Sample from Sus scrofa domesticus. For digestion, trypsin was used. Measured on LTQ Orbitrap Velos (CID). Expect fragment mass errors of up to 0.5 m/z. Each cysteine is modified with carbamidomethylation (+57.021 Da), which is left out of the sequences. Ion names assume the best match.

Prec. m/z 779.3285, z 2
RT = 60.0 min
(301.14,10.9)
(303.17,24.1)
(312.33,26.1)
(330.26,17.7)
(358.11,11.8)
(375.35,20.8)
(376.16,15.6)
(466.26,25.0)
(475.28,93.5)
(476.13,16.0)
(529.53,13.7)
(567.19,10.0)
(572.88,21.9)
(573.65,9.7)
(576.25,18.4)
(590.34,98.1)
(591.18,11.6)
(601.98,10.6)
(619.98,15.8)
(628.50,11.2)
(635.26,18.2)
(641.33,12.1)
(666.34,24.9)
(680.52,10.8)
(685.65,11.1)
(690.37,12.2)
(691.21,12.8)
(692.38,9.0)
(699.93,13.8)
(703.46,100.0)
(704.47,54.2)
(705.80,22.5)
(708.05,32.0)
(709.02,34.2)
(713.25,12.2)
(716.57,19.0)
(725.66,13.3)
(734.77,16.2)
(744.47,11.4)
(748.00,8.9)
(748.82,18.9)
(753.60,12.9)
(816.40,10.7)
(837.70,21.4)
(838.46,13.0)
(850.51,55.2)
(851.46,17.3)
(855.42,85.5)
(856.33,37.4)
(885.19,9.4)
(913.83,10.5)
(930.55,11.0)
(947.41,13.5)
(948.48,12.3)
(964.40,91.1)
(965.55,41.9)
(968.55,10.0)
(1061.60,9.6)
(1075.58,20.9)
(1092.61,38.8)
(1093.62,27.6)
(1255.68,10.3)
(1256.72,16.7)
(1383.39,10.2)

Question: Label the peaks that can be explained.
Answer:
y2 +HR	312.33
y3 +Y	475.28
y4 +D	590.34
y5 +L	703.46
y6 +F	850.51
y7 +N	964.40
y8 +Q	1092.61
y9 +Y	1255.68
y9++	628.50
b2 +[Formyl]-NC	303.17
b3 +Y	466.26
b6 +QNF	855.42
b7 +L	968.55
y8-NH3	1075.58
b4-H2O	576.25
b5-H2O	690.37
b5-NH3	691.21
y3 isotope	476.13
y4 isotope	591.18
y5 isotope	704.47
y6 isotope	851.46
b6 isotope	856.33
y7 isotope	965.55
y8 isotope	1093.62

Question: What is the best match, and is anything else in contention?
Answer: [Formyl]-NCYQNFLDYHR (0.90)

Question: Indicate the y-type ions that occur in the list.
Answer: y2, y3, y4, y5, y6, y7, y8 and y9.

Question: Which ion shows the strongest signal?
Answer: The m/z 703.46 peak is y5, meaning the last 5 residues (LDYHR), charge 1+.